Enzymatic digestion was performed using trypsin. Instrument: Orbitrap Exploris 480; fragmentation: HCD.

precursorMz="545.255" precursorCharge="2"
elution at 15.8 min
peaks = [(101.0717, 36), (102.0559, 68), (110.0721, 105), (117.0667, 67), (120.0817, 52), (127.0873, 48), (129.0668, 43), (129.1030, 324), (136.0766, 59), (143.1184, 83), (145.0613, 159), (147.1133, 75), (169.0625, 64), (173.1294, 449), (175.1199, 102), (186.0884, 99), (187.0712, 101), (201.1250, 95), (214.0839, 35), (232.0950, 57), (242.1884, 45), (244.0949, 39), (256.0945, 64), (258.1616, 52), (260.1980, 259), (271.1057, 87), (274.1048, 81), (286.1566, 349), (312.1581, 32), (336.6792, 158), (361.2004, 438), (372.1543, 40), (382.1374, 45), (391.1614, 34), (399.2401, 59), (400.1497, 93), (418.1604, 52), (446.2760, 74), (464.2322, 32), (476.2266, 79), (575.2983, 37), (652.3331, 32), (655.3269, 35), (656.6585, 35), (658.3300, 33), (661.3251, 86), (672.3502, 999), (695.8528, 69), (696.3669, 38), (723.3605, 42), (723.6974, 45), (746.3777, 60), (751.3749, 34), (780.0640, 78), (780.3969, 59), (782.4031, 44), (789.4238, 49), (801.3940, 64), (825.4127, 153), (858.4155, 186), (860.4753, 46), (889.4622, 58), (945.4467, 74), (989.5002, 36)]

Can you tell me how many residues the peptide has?
A total of 10 residues.

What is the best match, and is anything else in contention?
SGSGEPVDWR - confident

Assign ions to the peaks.
102.0559: imm. E, 117.0667: a2, 145.0613: b2, 169.0625: GE-H2O internal, 175.1199: y1, 187.0712: GE internal, 214.0839: b3-H2O, 232.0950: b3, 256.0945: SGE-H2O internal, 271.1057: b4-H2O, 274.1048: SGE internal, 312.1581: PVD internal, 336.6792: y5++, 361.2004: y2, 400.1497: b5-H2O, 418.1604: b5, 476.2266: y3, 575.2983: y4, 655.3269: y5-NH3, 672.3502: y5, 801.3940: y6, 858.4155: y7, 945.4467: y8

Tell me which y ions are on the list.
y1, y2, y3, y4, y5, y6, y7 and y8.

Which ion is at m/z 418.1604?
Peak at m/z 418.1604, assigned b5: the first 5 residues (SGSGE), charge 1+.

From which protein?
PhoU domain protein (DEACI_0313, A0A8S0XAC3), residues 61 to 70.